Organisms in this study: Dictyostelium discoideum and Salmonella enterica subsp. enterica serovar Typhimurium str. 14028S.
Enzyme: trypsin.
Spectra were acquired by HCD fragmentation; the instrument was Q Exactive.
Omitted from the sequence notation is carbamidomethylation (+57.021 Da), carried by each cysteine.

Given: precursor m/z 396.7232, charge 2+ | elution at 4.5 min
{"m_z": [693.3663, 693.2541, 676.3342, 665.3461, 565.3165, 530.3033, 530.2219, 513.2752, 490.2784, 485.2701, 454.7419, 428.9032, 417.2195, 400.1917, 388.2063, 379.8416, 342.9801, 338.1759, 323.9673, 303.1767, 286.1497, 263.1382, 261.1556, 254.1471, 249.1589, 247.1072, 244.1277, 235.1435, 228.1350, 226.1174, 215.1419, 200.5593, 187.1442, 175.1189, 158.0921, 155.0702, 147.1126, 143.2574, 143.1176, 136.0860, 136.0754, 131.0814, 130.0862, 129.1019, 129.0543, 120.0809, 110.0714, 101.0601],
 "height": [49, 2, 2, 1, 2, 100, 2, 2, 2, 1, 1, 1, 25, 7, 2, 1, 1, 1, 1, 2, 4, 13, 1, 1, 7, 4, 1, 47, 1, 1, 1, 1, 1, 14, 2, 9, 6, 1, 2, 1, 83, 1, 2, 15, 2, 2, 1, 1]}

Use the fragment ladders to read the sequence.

The 2+ precursor ion, m/z 396.7232, has neutral mass 791.432 Da.

In the y series, reading runs from the C-terminus and begins at water plus a proton (19.018):
y1 175.1189: +156.1011 = R
y? 303.1767: +128.0578 = perhaps Q, or A + G (order unknown)
y? 417.2195: +114.0428 = N
y? 530.3033: +113.0838 = L/I
y? 693.3663: +163.0630 = Y
Intact peptide (MH+) less the final y ion: 99.07 = V

These singly charged ions give only part of the sequence: VYLN[128.0578]R. L stands for leucine or isoleucine, which have the same mass.

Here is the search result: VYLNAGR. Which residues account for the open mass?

AG accounts for the 128.0578 gap (calc. 128.059).
Total: 791.429 Da calculated, 791.432 Da from the precursor.

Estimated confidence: confident, 99%
Peaks accounted for:
ion	m/z
immonium Y	136.0754
y1-NH3	158.0921
y1	175.1189
internal-LN	228.1350
a2	235.1435
b2	263.1382
y3-NH3	286.1497
y3	303.1767
parent-NH3^2	388.2063
y4-NH3	400.1917
y4	417.2195
y5-NH3	513.2752
y5	530.3033
y6-NH3	676.3342
y6	693.3663